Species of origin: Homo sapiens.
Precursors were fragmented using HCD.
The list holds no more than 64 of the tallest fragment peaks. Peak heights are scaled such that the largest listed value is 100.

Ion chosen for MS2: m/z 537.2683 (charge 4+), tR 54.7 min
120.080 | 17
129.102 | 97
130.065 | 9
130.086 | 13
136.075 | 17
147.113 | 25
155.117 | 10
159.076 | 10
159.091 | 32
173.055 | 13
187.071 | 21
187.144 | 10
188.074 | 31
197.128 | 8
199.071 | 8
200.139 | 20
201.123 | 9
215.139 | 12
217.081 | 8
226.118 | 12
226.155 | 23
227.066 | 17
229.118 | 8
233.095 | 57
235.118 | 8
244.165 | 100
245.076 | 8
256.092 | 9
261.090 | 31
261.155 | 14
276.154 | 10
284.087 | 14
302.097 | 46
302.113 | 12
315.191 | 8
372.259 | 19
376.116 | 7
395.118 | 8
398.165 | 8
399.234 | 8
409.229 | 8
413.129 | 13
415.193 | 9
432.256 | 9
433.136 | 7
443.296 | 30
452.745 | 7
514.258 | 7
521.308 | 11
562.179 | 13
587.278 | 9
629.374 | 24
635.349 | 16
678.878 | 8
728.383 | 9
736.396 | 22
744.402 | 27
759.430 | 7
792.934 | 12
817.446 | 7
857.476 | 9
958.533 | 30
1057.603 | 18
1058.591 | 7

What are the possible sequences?
1. MEDGEIDGNKVTLDWAKPK - 99%

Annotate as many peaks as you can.
- y1+, 147.113
- y2+, 244.165
- y3+, 372.259
- y4+, 443.296
- y5+, 629.374
- y5++, 315.191
- y6+, 744.402
- y8+, 958.533
- y9+, 1057.603
- y12++, 678.878
- y13++, 736.396
- y14++, 792.934
- b2+, 261.090
- b3+, 376.116
- b4+, 433.136
- b5+, 562.179
- y1-H2O+, 129.102
- y1-NH3+, 130.086
- y2-H2O+, 226.155
- a2+, 233.095
- int GE-CO, 159.076
- int DG, 173.055
- int GE, 187.071
- int TL-CO, 187.144
- int TL-H2O, 197.128
- int AK, 200.139
- int VT, 201.123
- int TL, 215.139
- int ED-CO, 217.081
- int ED-H2O, 227.066
- int ID, 229.118
- int ED, 245.076
- int EDG-H2O, 284.087
- int EDG, 302.097
- int DW, 302.113
- int GNKV, 399.234
- int LDW, 415.193
- imm(W), 159.091

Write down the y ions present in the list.
y1, y2, y3, y4, y5, y6, y8, y9, y12, y13 and y14.

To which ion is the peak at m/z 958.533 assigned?
m/z 958.533 is labelled y8+, which refers to the last 8 residues (TLDWAKPK), charge 1+.

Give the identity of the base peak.
m/z 244.165: y2+, the last 2 residues (PK), charge 1+.